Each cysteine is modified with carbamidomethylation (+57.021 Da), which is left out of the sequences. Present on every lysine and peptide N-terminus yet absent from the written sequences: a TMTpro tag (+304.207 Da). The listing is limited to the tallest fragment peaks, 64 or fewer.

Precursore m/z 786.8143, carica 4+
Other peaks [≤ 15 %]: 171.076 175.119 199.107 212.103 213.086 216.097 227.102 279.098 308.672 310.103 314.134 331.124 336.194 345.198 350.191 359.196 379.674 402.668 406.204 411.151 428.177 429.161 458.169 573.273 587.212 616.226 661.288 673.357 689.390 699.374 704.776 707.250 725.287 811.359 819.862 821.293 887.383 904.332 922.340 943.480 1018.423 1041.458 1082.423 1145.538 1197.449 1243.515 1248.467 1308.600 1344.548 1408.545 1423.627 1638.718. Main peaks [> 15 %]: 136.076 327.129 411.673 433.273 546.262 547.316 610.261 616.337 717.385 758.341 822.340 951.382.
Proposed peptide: QNS(+79.97)TPESDYDNTPNDMEPDGM(+15.99)GSSR
Probability: 90%
Not ruled out: QNST(+79.97)PESDYDNTPNDMEPDGM(+15.99)GSSR (prob. 5%)
Modified residues: phosphorylation on S3 and oxidation on M21
Molecular formula: C115[13C]7H188N33[15N]2O56PS2
Monoisotopic mass: 3143.2294 Da
Precursor mass error: -0.4 ppm
Cleavages seen: 13 of 24
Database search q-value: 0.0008
Species: Homo sapiens
Precursor neutral mass: 3143.228 Da
Order not shown by the fragments: S3-E6, S7-D8, Y9-T12, P13-N14, G20-M21, G22-S24
Interpreted peaks, assuming the first: y8 = 822.340 | b4-H3PO4 = 717.385 | y8-CH4SO = 758.341 | int. PND = 327.129 | y8++ = 411.673 | b1 = 433.273 | y6-CH4SO = 546.262 | y6 = 610.261 | b2 = 547.316 | immonium Y = 136.076 | b3-H3PO4 = 616.337 | y9 = 951.382 | int. PNDME = 587.212 | int. PESD = 429.161 | int. PN = 212.103 | int. PE = 227.102 | y13 = 1408.545 | b6-H3PO4 = 943.480 | y13-CH4SO = 1344.548 | y4 = 406.204 | b8-H3PO4 = 1145.538 | y7 = 725.287 | y13++ = 704.776 | y9-CH4SO = 887.383 | int. PESDYD = 707.250 | int. TP = 199.107 | y10 = 1082.423 | int. NT = 216.097 | y8-CH4SO++ = 379.674 | y7-CH4SO = 661.288 | y10-CH4SO = 1018.423 | int. PNDM = 458.169 | y11 = 1197.449 | b10-H3PO4 = 1423.627 | int. DY = 279.098 | int. PD = 213.086 | int. DNT = 331.124 | int. PES = 314.134 | b8 = 1243.515 | b6 = 1041.458 | y1 = 175.119 | y8-H2O++ = 402.668 | int. DNTP = 428.177 | b12-H3PO4 = 1638.718 | b9-H3PO4 = 1308.600

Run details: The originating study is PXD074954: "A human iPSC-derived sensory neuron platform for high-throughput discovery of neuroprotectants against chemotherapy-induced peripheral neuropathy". Taxon: Homo sapiens. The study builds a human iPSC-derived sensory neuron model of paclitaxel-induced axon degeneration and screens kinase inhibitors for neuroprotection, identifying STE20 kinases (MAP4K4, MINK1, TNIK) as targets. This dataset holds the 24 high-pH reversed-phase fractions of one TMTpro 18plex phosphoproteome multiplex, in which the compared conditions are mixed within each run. Conditions of this sample: run type: fraction series; extract: Fe-NTA phosphopeptide enrichment; fraction: 5. Protein digestion was performed with trypsin. Spectra were recorded on Orbitrap Ascend using HCD fragmentation.